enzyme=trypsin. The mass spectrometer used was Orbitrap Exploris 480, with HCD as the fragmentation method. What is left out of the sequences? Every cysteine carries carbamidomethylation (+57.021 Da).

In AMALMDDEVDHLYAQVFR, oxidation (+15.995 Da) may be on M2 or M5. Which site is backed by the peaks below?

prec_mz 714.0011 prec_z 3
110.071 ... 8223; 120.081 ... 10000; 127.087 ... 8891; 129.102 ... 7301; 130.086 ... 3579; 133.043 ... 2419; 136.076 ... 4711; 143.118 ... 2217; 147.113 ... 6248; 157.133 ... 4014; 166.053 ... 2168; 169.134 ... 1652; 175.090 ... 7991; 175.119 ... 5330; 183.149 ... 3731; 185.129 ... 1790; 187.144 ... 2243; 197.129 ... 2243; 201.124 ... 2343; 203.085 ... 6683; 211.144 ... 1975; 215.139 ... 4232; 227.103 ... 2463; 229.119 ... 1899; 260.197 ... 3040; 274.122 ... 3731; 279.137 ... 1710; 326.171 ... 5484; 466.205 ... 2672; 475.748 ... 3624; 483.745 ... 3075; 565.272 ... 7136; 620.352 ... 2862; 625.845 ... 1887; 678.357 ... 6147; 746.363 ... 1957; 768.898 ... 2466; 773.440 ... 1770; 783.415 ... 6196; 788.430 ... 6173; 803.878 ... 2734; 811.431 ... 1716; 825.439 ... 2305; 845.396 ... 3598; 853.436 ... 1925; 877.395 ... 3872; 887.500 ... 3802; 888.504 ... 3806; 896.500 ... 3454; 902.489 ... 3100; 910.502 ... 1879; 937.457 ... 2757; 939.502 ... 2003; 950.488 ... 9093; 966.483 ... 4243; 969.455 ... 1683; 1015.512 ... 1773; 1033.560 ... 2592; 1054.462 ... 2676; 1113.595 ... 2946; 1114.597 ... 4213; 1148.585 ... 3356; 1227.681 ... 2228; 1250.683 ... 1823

The modification must be on M5, not on M2, to fit b2 at 203.085, b3 at 274.122 and y14(2+) at 877.395. The site is M5, and the peptide is written AMALM[Oxidation]DDEVDHLYAQVFR.

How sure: very high
Peak labels: 110.071: imm H | 120.081: imm F | 136.076: imm Y | 175.090: a2 | 175.119: y1 | 203.085: b2 | 274.122: b3 | 620.352: y5 | 746.363: y12(2+) | 783.415: y6 | 803.878: y13(2+) | 845.396: y14-CH4SO(2+) | 877.395: y14(2+) | 896.500: y7 | 937.457: y16-CH4SO(2+) | 969.455: y16(2+) | 1033.560: y8 | 1148.585: y9